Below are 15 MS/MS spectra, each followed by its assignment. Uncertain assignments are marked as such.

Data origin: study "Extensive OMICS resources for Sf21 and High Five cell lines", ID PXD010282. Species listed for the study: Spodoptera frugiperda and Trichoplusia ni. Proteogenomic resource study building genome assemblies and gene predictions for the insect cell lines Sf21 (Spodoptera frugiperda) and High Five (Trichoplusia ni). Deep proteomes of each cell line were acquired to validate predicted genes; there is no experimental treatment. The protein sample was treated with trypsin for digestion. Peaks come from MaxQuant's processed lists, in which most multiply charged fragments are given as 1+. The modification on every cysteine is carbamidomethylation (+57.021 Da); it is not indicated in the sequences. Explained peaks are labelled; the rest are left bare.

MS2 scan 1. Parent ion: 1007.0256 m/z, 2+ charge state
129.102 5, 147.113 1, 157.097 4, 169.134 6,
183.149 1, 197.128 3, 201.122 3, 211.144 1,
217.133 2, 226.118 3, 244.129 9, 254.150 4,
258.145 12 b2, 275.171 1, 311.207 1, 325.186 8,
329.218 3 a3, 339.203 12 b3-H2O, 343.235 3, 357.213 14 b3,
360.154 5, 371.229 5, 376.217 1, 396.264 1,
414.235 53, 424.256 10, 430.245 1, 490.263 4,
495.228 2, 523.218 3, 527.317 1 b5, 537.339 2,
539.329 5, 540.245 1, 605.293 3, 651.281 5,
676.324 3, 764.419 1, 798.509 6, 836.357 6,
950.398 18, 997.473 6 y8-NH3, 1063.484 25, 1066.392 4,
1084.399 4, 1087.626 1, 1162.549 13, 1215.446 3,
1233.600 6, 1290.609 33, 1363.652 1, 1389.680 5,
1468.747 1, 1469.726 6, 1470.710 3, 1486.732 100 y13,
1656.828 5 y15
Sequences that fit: {"KEVAVAGKESMETEIHVR": "60%"}

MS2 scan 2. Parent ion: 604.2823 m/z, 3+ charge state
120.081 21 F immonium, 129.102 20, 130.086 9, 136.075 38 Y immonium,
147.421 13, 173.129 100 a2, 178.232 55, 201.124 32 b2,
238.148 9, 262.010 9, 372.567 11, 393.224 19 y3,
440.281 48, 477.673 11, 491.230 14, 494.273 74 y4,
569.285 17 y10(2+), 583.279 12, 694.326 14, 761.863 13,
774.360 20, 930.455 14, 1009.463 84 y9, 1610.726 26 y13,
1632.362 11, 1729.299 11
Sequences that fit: {"SIM(ox)YYKGDDDITFAR": "90%"}
PTMs: oxidation on M3

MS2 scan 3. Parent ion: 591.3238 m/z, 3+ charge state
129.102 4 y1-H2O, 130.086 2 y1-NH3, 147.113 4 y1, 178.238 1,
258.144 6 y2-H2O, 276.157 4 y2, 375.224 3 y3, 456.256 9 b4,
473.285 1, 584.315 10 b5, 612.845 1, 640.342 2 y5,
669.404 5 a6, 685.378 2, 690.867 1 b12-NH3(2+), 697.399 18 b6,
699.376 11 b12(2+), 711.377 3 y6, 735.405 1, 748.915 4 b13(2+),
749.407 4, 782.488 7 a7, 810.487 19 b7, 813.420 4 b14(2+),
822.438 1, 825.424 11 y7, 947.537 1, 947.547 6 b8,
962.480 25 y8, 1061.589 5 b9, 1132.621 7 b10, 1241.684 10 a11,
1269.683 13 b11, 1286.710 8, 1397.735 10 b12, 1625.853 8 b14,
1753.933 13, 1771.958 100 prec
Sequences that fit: {"RLADQLIHNAHQVEK": "99%"}
PTMs: none

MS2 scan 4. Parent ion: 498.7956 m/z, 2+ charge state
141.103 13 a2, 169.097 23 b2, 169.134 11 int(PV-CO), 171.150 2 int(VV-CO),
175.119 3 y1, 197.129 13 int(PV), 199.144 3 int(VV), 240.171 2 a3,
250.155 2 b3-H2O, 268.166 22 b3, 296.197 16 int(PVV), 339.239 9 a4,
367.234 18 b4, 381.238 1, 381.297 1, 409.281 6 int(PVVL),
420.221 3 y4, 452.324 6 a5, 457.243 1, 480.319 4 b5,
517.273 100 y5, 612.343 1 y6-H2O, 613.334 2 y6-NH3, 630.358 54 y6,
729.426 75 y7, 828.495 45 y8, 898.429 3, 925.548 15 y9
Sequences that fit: {"APVVLPSASR": "99%"}
PTMs: none

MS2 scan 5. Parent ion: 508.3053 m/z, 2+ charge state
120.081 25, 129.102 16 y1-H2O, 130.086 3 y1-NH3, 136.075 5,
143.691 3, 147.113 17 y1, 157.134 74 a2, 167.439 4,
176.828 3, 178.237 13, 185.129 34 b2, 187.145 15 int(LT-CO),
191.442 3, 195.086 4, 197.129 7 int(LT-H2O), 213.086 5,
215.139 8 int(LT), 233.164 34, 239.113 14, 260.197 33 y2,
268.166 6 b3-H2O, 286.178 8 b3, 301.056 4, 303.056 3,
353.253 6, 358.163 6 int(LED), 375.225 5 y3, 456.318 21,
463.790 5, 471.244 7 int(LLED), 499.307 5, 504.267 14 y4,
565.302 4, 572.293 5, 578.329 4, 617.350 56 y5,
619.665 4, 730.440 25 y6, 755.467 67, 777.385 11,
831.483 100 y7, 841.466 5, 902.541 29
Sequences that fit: {"ALTLLEDLK": "99%"}
PTMs: none

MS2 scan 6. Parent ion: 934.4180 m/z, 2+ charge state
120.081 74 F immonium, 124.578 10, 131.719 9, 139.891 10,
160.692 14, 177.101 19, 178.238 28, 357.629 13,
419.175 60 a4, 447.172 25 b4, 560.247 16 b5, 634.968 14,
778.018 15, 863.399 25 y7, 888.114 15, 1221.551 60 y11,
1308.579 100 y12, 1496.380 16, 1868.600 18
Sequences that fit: {"(pyro)-QMGFLSSGDVTSAWENR": "90%"}
PTMs: cyclisation to pyroglutamate on the N-terminus

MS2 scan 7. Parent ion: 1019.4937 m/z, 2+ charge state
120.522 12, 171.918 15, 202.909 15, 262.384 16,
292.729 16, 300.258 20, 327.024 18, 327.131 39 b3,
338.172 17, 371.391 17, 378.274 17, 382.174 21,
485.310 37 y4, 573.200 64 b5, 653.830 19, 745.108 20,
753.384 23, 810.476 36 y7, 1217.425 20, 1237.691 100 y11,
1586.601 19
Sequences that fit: {"(pyro)-QNTMDVEPDSKPVEPQIK": "90%"}
PTMs: cyclisation to pyroglutamate on the N-terminus

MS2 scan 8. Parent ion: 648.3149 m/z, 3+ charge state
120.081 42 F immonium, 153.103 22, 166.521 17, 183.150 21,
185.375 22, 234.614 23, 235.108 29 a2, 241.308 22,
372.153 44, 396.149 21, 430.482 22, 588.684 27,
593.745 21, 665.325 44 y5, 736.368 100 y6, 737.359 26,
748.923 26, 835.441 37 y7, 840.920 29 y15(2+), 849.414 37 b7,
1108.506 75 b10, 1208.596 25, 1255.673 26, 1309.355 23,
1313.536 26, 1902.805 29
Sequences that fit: {"FDTSRLEMGAVADLFDR": "90%"}
PTMs: none

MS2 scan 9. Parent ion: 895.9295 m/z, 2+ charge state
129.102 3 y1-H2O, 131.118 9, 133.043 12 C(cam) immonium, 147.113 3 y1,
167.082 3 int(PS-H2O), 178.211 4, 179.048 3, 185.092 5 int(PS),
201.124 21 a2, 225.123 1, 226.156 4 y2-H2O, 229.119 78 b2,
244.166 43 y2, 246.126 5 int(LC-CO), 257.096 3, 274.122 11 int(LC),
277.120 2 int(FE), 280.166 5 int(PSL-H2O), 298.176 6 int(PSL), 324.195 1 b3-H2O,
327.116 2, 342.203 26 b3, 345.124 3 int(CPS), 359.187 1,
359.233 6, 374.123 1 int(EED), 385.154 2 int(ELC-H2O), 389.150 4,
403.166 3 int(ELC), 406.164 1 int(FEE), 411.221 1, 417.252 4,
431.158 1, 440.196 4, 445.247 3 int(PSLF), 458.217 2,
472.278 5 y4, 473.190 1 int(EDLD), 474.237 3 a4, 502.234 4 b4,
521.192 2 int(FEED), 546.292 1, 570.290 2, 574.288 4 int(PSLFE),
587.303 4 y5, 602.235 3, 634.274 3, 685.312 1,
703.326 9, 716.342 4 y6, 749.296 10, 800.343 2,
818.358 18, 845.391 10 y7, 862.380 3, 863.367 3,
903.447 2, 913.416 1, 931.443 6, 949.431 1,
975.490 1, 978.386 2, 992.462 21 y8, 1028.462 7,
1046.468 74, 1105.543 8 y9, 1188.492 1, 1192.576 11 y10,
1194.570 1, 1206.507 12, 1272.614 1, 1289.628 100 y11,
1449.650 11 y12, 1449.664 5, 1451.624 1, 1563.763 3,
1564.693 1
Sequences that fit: {"VELCPSLFEEDLDPK": "99%"}
PTMs: only the fixed ones

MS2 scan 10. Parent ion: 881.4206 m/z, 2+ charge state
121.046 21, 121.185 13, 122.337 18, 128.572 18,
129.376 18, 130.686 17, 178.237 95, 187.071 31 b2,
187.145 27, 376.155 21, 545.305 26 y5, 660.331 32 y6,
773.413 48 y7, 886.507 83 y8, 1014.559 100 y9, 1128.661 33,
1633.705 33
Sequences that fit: {"GEMSDDLQLLDLEAGR": "90%"}
PTMs: none

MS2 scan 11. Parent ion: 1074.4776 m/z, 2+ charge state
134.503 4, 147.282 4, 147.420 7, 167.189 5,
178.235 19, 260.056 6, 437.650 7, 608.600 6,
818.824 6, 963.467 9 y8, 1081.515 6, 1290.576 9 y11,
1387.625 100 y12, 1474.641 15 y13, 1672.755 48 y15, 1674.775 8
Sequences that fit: {"ESSTAPTSPPDDNTNSPFQR": "90%"}
PTMs: none

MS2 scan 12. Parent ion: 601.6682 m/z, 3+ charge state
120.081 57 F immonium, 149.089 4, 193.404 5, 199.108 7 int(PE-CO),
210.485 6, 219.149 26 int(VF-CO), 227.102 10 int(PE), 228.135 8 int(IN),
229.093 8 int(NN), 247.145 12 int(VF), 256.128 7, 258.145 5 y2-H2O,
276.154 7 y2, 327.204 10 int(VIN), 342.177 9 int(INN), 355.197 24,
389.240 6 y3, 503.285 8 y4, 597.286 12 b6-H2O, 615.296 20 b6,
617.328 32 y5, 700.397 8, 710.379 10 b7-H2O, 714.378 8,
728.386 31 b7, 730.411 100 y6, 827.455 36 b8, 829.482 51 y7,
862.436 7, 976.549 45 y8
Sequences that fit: {"LPESSTLVFVINNIEK": "99%"}
PTMs: none

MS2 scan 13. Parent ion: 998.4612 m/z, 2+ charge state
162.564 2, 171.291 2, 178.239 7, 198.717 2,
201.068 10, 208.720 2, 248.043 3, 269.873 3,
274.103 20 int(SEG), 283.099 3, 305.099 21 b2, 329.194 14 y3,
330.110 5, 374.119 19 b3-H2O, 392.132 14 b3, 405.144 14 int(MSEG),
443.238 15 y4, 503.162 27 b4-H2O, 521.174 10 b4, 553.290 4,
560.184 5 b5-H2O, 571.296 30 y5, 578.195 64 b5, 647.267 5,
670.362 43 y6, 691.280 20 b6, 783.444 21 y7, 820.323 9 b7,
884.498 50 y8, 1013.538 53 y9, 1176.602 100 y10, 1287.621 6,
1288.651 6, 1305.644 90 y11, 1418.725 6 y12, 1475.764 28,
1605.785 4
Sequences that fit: {"(ac)-MMSEGLEYETIVQNGPR": "99%"}
PTMs: acetylation on the N-terminus

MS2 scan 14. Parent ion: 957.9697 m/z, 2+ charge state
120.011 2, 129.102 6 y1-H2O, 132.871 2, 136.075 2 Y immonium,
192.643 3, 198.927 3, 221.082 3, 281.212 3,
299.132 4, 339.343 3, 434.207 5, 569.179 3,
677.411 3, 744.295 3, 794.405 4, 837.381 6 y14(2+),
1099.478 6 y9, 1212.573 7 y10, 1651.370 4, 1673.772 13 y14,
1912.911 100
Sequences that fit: {"KIPSNYIEDSEEYSIK": "60%"}

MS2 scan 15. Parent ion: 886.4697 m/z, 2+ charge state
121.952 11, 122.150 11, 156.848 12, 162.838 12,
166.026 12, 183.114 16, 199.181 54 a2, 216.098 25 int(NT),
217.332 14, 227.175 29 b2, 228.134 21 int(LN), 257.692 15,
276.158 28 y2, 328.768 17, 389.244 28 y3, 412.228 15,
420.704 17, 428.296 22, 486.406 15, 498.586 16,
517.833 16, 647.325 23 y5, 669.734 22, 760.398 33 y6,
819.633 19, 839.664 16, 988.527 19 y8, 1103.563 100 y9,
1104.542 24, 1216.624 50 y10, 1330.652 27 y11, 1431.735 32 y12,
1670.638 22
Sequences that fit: {"ILNTNIDDILEEIEK": "99%"}
PTMs: none